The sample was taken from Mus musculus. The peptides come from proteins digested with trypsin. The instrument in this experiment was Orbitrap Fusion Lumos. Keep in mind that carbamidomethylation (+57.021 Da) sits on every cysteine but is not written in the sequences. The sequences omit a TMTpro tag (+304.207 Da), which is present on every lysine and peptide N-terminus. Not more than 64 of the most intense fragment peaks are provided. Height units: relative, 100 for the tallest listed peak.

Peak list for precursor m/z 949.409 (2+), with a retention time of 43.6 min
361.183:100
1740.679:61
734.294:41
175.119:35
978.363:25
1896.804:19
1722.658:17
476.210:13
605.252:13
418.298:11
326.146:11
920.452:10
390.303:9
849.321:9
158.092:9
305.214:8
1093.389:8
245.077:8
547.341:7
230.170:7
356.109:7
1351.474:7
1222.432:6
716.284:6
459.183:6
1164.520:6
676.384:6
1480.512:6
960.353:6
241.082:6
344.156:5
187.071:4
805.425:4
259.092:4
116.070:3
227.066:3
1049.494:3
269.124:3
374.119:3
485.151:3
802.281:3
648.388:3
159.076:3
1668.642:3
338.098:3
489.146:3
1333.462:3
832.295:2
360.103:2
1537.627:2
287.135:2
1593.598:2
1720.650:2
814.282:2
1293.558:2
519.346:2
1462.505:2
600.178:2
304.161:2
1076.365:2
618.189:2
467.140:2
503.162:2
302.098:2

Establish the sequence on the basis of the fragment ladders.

Precursor m/z = 949.409, charge = 2+, neutral mass = 1896.803 Da.

y ladder (C-terminus first), start = water + proton (19.018):
y1 175.119: +156.101 = R
y2 304.161: +129.042 = E
y3 361.183: +57.022 = G
y4 476.210: +115.027 = D
y5 605.252: +129.042 = E
y6 734.294: +129.042 = E
y7 849.321: +115.027 = D
y8 978.363: +129.042 = E
y9 1093.389: +115.026 = D
y10 1222.432: +129.043 = E
y11 1351.474: +129.042 = E
y12 1480.512: +129.038 = E
Delta mass, final y ion to intact peptide (MH+): 417.30 = L/I with the terminal +304.21

In the b series, reading runs from the N-terminus and begins at a proton (1.007):
b1 418.298: +417.291 = L/I with the terminal +304.21
b2 547.341: +129.043 = E
b3 676.384: +129.043 = E
b4 805.425: +129.041 = E
b5 920.452: +115.027 = D
b6 1049.494: +129.042 = E
b7 1164.520: +115.026 = D
b8 1293.558: +129.038 = E
b10 1537.627: +244.069 = maybe D + E, or M(+15.99) + P; order not shown
Last b ion to whole peptide (MH+, less water): 342.17 = maybe R + W; order not shown

The peptide LEEEDEDEEDGER is the match, with a theoretical mass of 1896.803 Da. The ladders do not distinguish L from I.

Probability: 99%
Peak annotations:
m/z 361.183: y3
m/z 734.294: y6
m/z 175.119: y1
m/z 978.363: y8
m/z 476.210: y4
m/z 605.252: y5
m/z 418.298: b1
m/z 920.452: b5
m/z 390.303: a1
m/z 849.321: y7
m/z 158.092: y1-17
m/z 305.214: tag ion
m/z 1093.389: y9
m/z 245.077: int ED
m/z 547.341: b2
m/z 356.109: int EED-18
m/z 1351.474: y11
m/z 1222.432: y10
m/z 716.284: y6-18
m/z 459.183: y4-17
m/z 1164.520: b7
m/z 676.384: b3
m/z 1480.512: y12
m/z 960.353: y8-18
m/z 241.082: int EE-18
m/z 344.156: y3-17
m/z 187.071: int GE
m/z 805.425: b4
m/z 259.092: int EE
m/z 227.066: int ED-18
m/z 1049.494: b6
m/z 374.119: int EED
m/z 648.388: a3
m/z 159.076: int GE-28
m/z 489.146: int EDED
m/z 1333.462: y11-18
m/z 832.295: y7-17
m/z 360.103: int DED
m/z 1537.627: b10
m/z 287.135: y2-17
m/z 1293.558: b8
m/z 519.346: a2
m/z 1462.505: y12-18
m/z 304.161: y2
m/z 1076.365: y9-17
m/z 503.162: int EEED
m/z 302.098: int EDG